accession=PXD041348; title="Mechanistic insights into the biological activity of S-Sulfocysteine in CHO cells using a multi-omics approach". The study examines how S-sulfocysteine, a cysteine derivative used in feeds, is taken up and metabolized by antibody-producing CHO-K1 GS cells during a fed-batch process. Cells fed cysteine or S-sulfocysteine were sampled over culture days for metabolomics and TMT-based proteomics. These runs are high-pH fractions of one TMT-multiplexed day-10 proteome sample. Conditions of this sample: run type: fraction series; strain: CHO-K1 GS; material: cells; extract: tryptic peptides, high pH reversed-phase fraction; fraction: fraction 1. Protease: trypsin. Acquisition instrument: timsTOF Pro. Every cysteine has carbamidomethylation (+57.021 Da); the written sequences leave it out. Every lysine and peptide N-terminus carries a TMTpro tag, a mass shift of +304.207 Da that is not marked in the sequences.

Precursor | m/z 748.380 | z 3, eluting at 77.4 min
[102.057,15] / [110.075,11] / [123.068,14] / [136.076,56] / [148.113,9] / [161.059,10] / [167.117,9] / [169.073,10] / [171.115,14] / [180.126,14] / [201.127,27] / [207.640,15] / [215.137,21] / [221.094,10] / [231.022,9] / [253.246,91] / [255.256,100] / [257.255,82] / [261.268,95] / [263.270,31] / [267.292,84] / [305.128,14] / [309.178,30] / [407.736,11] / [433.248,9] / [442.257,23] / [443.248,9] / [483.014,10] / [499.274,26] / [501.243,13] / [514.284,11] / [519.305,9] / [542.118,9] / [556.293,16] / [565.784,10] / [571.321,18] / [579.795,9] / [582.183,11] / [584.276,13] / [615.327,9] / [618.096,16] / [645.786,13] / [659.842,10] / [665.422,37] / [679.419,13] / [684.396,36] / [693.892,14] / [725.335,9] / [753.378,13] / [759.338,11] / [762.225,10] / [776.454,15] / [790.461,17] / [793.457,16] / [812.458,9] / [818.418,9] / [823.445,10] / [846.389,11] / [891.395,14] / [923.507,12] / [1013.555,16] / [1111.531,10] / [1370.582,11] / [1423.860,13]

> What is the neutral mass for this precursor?
The m/z less the proton mass (1.00728), all multiplied by 3, is 2242.118 Da.

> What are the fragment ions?
102.057 immonium E; 136.076 immonium Y; 433.248 b5-H2O++; 442.257 b5++; 499.274 b6++; 571.321 b2; 665.422 y3; 684.396 b3; 725.335 b9++; 776.454 y4-H2O; 812.458 b4; 923.507 y5

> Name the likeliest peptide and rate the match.
HELQANCYEEVKD [0.99]

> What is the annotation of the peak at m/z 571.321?
The signal at m/z 571.321 corresponds to b2, namely the first 2 residues (HE), charge 1+.

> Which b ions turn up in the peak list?
b2, b3, b4, b5, b6 and b9.

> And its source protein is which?
Cofilin 1, non-muscle (Cfl1, A0A8C2MXJ7), residues 134 to 146.